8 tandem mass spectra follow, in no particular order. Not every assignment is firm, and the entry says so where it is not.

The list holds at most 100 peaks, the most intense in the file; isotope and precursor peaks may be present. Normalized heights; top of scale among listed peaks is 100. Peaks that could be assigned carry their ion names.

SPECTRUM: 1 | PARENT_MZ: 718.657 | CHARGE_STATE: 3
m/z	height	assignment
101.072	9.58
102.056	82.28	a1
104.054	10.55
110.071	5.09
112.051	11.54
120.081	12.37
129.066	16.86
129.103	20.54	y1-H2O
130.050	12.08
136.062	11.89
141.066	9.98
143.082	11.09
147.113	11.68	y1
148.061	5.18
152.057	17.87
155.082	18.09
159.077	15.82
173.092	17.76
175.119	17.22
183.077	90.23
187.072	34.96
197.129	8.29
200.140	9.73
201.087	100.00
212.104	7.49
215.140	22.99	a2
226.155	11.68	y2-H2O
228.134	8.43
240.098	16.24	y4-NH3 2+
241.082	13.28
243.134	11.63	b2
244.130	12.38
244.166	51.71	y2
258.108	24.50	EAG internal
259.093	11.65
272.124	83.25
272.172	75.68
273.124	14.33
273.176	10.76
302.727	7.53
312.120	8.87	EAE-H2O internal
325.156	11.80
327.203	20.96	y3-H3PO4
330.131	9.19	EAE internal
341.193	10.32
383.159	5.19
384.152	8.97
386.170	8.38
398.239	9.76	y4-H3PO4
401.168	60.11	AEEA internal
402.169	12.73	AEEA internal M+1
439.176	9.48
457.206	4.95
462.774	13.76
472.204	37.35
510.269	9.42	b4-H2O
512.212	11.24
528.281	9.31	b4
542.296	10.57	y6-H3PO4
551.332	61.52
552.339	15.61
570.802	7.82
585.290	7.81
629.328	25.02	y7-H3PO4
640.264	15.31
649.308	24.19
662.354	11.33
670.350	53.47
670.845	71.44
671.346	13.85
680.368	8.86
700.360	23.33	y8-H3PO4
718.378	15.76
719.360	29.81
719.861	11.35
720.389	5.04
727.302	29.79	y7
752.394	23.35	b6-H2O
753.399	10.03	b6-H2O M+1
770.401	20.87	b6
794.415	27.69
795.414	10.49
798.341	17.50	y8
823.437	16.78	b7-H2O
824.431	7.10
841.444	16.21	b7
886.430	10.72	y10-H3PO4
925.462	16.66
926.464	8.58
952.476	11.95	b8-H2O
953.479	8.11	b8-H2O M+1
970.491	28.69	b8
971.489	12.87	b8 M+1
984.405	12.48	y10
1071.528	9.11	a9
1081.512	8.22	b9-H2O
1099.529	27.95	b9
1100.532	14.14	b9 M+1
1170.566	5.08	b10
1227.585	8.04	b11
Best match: EIERLEAEEAGEASGSAT[+79.9663]PK
Estimated confidence: 98%
Runners-up: none in contention
Cleavages seen: 12 of 19

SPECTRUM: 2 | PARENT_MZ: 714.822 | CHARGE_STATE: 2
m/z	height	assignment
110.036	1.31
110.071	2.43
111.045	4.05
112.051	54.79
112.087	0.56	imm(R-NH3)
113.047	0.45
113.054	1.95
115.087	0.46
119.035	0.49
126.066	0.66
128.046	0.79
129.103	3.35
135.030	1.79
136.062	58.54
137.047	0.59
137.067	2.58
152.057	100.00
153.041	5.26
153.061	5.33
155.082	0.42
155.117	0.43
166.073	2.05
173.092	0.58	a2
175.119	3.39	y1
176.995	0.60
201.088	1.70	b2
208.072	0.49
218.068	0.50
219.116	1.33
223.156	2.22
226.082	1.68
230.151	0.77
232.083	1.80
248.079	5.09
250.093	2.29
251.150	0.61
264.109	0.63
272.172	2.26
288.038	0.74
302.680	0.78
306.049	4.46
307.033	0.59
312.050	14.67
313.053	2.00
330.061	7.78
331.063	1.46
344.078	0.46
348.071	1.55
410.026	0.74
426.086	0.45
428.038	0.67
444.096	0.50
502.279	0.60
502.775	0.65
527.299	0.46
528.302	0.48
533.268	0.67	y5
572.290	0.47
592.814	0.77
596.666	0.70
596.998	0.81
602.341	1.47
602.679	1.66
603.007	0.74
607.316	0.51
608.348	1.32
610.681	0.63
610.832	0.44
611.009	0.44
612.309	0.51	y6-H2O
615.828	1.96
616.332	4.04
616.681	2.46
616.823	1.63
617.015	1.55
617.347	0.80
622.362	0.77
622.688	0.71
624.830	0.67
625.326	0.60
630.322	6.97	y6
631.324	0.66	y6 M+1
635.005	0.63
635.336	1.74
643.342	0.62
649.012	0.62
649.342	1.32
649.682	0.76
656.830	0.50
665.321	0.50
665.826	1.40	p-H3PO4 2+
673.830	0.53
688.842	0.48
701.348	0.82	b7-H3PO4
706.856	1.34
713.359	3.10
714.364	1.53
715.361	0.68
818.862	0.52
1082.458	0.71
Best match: AETSTKT[+79.9663]PPSSSR
Estimated confidence: 85%
Runners-up: none in contention
Cleavages seen: 4 of 12

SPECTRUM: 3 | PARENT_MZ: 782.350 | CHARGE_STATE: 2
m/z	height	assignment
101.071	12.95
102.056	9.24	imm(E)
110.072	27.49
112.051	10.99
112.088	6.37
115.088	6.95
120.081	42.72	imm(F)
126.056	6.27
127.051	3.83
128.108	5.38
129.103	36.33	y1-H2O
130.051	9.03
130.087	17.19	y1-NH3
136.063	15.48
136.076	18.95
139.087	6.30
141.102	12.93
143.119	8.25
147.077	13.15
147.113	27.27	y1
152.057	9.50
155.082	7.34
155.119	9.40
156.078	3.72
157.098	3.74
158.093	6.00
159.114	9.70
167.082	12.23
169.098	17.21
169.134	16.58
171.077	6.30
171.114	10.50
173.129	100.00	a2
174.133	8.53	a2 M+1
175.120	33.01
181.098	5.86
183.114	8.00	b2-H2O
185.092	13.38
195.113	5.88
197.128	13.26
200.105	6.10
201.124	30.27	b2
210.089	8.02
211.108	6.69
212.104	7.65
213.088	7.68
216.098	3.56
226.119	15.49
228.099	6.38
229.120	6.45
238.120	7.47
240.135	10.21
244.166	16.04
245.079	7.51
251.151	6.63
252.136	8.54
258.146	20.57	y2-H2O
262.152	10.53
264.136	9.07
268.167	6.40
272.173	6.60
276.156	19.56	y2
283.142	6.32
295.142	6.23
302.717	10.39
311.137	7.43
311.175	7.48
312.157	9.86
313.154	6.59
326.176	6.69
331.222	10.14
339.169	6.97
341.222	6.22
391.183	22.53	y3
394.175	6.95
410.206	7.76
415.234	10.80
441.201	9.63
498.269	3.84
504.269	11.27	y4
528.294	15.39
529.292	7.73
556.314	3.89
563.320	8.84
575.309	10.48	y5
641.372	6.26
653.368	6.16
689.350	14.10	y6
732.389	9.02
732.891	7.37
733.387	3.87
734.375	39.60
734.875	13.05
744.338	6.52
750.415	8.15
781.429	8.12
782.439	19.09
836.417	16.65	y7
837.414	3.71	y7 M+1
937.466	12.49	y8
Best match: SITS[+79.9663]GTTFNALDEK
Estimated confidence: 50%
Runners-up: SIT[+79.9663]SGTTFNALDEK (confidence 45%)
The doubt is over which residue is modified.

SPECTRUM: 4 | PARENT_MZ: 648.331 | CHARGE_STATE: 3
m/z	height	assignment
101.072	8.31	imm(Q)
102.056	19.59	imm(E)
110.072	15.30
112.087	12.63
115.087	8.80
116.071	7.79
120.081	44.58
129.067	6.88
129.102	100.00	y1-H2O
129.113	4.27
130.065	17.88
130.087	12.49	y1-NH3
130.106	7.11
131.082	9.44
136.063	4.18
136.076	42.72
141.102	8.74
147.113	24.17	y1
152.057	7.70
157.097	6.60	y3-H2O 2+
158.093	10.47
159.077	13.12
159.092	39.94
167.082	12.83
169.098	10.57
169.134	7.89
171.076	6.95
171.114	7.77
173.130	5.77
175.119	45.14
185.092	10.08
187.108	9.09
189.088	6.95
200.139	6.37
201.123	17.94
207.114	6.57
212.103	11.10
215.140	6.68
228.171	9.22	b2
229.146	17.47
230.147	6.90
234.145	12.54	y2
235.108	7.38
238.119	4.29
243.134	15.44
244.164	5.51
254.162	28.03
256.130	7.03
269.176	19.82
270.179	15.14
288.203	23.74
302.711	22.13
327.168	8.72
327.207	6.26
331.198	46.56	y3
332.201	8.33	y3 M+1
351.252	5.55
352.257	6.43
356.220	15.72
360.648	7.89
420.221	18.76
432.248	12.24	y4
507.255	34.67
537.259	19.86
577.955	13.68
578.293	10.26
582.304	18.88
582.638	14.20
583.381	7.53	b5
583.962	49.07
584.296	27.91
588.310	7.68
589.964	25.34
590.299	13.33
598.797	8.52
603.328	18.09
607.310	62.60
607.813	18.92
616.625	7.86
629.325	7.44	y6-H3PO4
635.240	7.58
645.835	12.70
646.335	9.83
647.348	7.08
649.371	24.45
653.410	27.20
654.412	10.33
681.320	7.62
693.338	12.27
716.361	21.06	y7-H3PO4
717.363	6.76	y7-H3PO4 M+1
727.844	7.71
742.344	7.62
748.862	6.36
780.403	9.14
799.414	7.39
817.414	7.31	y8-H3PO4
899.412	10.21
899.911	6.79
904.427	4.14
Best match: VKLELLSASSTSS[+79.9663]QTPSK
Estimated confidence: 40%
Runners-up: VKLELLS[+79.9663]ASSTSSQTPSK (confidence 20%); VKLELLSASSTS[+79.9663]SQTPSK (confidence 15%); VKLELLSAS[+79.9663]STSSQTPSK (confidence 5%)
The doubt is over which residue is modified.

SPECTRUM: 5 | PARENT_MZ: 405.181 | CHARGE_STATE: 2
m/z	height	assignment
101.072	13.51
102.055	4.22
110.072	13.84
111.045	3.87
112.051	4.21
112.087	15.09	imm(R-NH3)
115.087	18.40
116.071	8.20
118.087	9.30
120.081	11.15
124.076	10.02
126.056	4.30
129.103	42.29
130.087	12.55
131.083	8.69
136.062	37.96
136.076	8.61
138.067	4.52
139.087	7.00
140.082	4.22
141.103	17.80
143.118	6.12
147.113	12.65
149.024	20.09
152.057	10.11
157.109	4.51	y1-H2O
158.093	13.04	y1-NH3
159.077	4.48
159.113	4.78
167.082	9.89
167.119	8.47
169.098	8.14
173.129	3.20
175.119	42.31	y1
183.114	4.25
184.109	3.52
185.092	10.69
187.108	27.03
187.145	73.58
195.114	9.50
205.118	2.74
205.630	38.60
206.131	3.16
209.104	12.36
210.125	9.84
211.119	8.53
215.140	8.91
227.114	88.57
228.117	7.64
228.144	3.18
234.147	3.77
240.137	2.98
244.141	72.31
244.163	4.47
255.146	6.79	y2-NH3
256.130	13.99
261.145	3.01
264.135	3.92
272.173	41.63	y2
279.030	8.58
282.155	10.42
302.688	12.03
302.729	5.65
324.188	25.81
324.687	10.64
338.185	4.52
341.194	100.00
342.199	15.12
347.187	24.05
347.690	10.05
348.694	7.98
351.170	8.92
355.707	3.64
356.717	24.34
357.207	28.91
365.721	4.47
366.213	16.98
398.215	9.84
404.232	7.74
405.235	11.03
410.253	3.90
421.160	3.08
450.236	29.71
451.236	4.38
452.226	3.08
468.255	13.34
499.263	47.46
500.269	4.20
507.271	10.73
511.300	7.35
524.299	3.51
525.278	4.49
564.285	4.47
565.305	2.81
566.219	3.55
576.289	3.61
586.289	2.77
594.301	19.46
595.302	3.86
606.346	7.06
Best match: S[+79.9663]APTTPR
Estimated confidence: 45%
Runners-up: SAPTT[+79.9663]PR (confidence 25%); SAPT[+79.9663]TPR (confidence 15%)
The doubt is over which residue is modified.

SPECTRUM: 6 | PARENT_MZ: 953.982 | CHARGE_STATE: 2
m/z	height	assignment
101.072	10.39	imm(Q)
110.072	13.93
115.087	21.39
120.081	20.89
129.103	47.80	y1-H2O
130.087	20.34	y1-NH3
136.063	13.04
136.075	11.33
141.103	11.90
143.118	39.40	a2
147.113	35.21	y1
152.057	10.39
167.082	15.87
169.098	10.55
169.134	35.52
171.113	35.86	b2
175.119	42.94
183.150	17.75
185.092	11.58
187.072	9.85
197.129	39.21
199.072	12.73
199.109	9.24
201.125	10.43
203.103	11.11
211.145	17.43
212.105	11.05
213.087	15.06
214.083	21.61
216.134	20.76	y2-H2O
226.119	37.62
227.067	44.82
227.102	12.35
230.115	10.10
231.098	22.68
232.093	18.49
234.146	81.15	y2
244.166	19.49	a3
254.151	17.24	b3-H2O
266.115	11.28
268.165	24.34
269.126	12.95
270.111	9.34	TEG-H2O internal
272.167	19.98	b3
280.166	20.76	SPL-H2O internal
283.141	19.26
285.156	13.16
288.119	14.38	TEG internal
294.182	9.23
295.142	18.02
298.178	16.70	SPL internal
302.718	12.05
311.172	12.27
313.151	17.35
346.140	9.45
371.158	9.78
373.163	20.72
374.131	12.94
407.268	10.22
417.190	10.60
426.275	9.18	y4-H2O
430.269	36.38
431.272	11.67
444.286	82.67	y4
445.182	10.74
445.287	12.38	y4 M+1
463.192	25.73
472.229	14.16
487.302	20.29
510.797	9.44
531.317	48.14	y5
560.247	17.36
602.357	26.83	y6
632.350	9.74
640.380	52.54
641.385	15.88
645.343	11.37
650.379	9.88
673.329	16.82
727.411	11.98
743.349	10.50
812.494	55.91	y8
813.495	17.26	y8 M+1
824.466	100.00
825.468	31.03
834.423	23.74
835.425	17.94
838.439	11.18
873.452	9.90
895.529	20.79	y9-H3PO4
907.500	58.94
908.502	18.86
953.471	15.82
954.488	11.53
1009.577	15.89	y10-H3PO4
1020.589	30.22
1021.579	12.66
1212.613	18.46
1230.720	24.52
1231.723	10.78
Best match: AVTEGTQLNT[+79.9663]PLASPLSK
Estimated confidence: 95%
Runners-up: none in contention
Cleavages seen: 8 of 17

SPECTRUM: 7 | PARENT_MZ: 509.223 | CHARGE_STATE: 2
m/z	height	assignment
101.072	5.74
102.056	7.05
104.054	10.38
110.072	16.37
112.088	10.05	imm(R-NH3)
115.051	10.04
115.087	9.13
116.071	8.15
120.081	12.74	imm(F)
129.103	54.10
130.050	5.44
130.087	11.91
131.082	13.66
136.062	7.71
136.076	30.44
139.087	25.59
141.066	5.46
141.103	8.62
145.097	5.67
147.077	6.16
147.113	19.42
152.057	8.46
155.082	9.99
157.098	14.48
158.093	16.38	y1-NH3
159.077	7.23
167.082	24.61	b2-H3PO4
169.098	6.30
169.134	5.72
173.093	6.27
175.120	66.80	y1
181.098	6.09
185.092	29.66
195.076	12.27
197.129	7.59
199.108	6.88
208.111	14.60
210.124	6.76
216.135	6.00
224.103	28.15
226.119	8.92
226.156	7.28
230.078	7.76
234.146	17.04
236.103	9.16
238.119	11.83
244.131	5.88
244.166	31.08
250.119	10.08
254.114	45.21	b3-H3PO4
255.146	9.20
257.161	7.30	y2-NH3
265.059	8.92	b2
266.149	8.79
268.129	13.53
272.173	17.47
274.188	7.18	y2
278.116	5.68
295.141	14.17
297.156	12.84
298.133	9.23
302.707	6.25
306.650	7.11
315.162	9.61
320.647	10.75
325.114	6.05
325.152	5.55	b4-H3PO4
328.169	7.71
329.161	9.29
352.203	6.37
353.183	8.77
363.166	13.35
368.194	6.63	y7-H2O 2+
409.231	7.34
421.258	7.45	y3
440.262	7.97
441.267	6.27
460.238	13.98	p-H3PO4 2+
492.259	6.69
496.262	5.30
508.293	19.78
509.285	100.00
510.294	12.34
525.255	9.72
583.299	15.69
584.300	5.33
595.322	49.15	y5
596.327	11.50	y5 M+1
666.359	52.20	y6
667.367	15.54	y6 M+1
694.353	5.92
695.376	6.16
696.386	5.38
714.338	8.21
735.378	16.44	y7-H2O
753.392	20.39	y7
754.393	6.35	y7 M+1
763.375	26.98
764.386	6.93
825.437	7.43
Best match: S[+79.9663]PSASSFVR
Estimated confidence: 85%
Runners-up: SPS[+79.9663]ASSFVR (confidence 15%)
The doubt is over which residue is modified.
Cleavages seen: 6 of 8

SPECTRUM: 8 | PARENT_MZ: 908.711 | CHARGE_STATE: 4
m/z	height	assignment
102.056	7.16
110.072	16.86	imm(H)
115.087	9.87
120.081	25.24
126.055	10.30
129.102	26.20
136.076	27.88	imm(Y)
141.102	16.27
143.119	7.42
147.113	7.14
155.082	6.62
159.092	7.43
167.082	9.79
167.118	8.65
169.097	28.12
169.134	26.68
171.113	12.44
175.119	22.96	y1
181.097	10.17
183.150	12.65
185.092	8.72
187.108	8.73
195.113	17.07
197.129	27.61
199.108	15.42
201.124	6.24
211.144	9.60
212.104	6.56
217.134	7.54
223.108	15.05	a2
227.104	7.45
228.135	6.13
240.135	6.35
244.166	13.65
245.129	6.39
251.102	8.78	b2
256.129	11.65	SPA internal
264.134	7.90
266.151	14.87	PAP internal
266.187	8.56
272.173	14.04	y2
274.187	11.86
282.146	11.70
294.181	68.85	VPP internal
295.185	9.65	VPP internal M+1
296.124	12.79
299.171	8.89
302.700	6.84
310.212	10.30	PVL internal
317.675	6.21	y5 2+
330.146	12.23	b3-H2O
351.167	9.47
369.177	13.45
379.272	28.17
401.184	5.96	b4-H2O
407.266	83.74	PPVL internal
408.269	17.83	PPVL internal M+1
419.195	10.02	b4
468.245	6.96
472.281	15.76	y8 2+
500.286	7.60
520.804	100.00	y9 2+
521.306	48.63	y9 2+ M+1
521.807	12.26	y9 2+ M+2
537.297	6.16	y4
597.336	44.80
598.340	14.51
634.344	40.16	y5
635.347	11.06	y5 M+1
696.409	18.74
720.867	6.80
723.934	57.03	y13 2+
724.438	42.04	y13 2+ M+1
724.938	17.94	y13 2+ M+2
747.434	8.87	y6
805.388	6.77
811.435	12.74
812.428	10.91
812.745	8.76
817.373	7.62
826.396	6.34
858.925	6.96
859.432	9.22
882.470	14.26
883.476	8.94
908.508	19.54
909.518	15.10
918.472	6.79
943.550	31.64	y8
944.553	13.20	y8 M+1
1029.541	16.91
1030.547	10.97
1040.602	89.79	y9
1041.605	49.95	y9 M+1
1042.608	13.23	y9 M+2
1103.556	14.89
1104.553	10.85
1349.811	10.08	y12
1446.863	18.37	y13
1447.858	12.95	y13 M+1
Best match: YSPAPPASRPTSSGYT[+79.9663]PTTSVPPVLPPVLPHQPR
Estimated confidence: 25%
Runners-up: YSPAPPASRPTSS[+79.9663]GYTPTTSVPPVLPPVLPHQPR (confidence 10%); YSPAPPASRPTS[+79.9663]SGYTPTTSVPPVLPPVLPHQPR (confidence 10%); YSPAPPAS[+79.9663]RPTSSGYTPTTSVPPVLPPVLPHQPR (confidence 10%)
The doubt is over which residue is modified.

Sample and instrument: Sampled organism(s): Neurospora crassa. Enzymatic digestion was performed using trypsin. MS instrument: Q Exactive.